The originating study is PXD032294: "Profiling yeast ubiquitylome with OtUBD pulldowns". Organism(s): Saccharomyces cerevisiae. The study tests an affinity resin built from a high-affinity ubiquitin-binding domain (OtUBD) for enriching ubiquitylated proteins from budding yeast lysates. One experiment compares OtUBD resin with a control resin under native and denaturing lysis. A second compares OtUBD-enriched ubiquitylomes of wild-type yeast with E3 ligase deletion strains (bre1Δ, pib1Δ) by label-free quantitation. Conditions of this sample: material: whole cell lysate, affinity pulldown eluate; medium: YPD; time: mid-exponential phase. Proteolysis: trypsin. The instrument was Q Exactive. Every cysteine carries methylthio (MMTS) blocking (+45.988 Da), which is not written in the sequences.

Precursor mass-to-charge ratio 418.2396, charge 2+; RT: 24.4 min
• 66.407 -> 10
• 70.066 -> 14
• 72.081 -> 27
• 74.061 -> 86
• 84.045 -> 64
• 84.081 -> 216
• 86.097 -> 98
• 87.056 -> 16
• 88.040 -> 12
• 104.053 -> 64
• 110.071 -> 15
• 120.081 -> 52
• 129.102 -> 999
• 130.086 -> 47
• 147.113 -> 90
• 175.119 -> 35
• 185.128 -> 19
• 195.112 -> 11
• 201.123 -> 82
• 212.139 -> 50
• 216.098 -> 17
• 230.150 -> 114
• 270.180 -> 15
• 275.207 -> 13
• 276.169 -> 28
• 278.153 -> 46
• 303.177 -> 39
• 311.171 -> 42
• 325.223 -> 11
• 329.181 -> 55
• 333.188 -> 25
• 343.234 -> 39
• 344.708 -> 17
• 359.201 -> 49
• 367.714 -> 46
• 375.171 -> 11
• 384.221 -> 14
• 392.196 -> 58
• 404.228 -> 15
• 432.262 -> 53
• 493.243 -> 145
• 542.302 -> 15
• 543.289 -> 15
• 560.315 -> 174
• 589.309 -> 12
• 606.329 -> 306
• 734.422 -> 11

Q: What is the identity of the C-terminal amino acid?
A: Residue: lysine (K).

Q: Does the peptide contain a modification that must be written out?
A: Nope.

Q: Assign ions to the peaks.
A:
y1 +K 147.11
y2 +M 278.15
y3 +N 392.20
y4 +T 493.24
y5 +I 606.33
y6 +K 734.42
y6++ 367.71
b2 +TK 230.15
b3 +I 343.23
y1-H2O 129.10
y1-NH3 130.09
y3-NH3 375.17
y6-NH3++ 359.20
b2-H2O 212.14
b3-H2O 325.22
a1 74.06
internal ITN-H2O 311.17
internal ITN 329.18
immonium K-NH3 84.08
immonium L/I 86.10
immonium N 87.06
immonium M 104.05

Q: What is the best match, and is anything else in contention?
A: TKITNMK
Estimated probability: 99%
Alternatives: nothing close

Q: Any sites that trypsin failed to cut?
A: 1 left uncut: after K2.

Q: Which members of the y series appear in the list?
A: y1, y2, y3, y4, y5 and y6.